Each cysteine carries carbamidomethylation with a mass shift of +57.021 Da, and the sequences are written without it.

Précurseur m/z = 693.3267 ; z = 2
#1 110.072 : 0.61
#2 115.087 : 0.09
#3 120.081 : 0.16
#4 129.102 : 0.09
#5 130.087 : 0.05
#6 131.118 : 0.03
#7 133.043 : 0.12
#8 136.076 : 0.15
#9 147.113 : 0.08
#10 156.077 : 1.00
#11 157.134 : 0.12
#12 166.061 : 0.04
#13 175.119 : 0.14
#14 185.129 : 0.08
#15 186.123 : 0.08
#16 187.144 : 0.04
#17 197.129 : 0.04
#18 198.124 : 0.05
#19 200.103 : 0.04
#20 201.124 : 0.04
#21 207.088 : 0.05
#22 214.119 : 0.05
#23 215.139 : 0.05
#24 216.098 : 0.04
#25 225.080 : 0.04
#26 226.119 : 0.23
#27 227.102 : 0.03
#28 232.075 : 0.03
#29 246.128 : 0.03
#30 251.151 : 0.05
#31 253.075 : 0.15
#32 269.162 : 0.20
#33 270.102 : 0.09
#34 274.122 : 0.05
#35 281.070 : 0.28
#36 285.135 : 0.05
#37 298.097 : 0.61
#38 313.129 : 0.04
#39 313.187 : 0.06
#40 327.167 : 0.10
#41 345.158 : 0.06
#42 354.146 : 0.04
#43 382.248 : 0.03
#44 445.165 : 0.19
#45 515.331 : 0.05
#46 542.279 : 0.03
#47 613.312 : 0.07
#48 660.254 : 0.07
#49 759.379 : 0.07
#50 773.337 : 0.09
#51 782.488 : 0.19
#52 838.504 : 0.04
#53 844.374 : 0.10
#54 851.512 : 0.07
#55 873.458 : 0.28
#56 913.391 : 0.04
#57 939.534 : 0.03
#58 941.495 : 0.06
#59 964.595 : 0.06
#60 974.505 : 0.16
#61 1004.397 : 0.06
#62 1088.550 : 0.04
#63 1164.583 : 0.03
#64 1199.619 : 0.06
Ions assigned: immonium H 110.072; immonium F 120.081; a1 133.043; y1 156.077; int IA-CO 157.134; int IA 185.129; int TN 216.098; int AC 232.075; int CL-CO 246.128; y2-H2O 251.151; y2 269.162; a2 270.102; int CL 274.122; int HF 285.135; b2 298.097; int IAC 345.158; y3 382.248; b3 445.165; y4 542.279; y5 613.312; b5 660.254; b6 773.337; b7 844.374; y8 941.495; b8 1004.397; y9 1088.550
Peptide call: CHFTNIACLLH
Confidence in the match: very high
Formula: C60H92N18O16S2 | Error: +0.6 ppm | Bonds covered: 8 of 10 | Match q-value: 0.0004 | Neutral mass: 1384.639 Da | Peptide ends: one end was not made by the enzyme

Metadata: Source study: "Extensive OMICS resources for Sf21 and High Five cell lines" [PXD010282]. Organisms in this study: Spodoptera frugiperda and Trichoplusia ni. enzyme=trypsin. Where isotope peaks gave a fragment's charge, it was converted to its singly charged m/z.